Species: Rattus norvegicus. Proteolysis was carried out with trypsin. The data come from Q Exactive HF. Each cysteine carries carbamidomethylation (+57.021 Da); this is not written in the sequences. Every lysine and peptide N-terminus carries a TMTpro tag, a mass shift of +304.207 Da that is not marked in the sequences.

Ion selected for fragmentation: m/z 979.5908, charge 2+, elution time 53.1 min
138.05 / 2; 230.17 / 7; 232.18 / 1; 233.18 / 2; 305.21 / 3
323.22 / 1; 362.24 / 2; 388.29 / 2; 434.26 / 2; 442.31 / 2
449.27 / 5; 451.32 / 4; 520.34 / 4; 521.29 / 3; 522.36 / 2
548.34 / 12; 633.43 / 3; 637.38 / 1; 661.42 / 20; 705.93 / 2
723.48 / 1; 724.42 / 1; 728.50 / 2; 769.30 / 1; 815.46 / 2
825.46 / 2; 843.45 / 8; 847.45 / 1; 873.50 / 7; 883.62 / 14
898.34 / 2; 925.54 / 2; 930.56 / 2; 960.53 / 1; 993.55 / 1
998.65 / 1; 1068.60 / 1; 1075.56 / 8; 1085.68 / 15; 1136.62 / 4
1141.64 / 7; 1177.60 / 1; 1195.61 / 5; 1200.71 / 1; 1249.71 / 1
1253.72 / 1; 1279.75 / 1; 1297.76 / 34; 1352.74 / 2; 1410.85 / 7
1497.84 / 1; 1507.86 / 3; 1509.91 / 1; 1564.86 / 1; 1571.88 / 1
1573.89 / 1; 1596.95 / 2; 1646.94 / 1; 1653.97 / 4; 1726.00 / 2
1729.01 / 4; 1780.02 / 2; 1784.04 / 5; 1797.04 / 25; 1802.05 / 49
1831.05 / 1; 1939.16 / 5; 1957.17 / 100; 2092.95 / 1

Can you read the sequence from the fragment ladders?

With a charge of 2+, the precursor at m/z 979.5908 amounts to 1957.167 Da as a neutral molecule.

y ions, from the C-terminus, starting at water plus a proton (19.018):
y1 451.32: +432.30 = K(+304.21)
y2 883.62: +432.30 = K(+304.21)
y3 998.65: +115.03 = D
y4 1085.68: +87.03 = S
y5 1200.71: +115.03 = D
y6 1297.76: +97.05 = P
y7 1410.85: +113.09 = L/I
y8 1509.91: +99.06 = V
y9 1596.95: +87.04 = S
From the last y ion up to MH+: 361.22 = G with the terminal +304.21

b ions in order from the N-terminus, measured from a proton (1.007):
b1 362.24: +361.23 = G with the terminal +304.21
b2 449.27: +87.03 = S
b3 548.34: +99.07 = V
b4 661.42: +113.08 = L/I
b6 873.50: +212.08 = a gap that fits D + P (order open)
b7 960.53: +87.03 = S
b8 1075.56: +115.03 = D
b9 1507.86: +432.30 = K(+304.21)
Last b ion to whole peptide (MH+, less water): 432.30 = K(+304.21)

Matched to GSVLPDSDKK, 1957.167 Da calc. The masses do not tell L from I, so that choice is not read from the ladders.

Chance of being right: 99%
What each peak is: 451.32 y1 +K, 883.62 y2 +K, 998.65 y3 +D, 1085.68 y4 +S, 1200.71 y5 +D, 1297.76 y6 +P, 1410.85 y7 +L, 705.93 y7++, 1509.91 y8 +V, 1596.95 y9 +S, 362.24 b1 +G, 449.27 b2 +S, 548.34 b3 +V, 661.42 b4 +L, 873.50 b6 +PD, 960.53 b7 +S, 1075.56 b8 +D, 1507.86 b9 +K, 1279.75 y6-H2O, 520.34 a3, 633.43 a4, 847.45 int(PDSDK), 305.21 whole tag